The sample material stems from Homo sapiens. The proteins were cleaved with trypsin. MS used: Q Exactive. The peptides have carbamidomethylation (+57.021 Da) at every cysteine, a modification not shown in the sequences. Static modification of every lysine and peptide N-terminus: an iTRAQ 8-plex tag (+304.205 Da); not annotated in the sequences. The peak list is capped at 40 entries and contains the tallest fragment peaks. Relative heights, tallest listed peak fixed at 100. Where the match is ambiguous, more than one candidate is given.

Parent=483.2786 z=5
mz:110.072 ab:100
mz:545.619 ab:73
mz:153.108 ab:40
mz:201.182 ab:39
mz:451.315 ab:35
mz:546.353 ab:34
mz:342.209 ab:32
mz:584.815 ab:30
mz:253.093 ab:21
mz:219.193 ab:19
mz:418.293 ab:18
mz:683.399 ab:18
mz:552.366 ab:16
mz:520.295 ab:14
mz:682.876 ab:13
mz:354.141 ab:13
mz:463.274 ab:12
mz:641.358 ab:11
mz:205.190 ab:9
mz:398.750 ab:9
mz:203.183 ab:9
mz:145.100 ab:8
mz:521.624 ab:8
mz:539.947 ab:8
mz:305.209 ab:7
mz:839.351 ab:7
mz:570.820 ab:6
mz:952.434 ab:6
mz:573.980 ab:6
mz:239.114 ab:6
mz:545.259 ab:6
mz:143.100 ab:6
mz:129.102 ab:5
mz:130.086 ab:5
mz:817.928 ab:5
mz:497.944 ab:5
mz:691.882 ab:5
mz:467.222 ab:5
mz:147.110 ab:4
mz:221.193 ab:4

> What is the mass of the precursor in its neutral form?
2411.357 Da, i.e. (m/z − 1.00728) × 5.

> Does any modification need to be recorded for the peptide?
No, there is none to report.

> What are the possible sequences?
  LQHLENELTHDIITK - almost certain, 99%

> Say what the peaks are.
immonium H 110.072
int. TH 239.114
int. HD 253.093
b3^2+ 342.209
int. THD 354.141
b4^2+ 398.750
b1 418.293
y1 451.315
b5^2+ 463.274
int. LTHD 467.222
b6^2+ 520.295
b11^3+ 545.619
b2 546.353
y2 552.366
b7^2+ 584.815
b8^2+ 641.358
b9-H2O^2+ 682.876
b9^2+ 691.882
b11^2+ 817.928

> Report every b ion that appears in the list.
b1, b2, b3, b4, b5, b6, b7, b8, b9 and b11.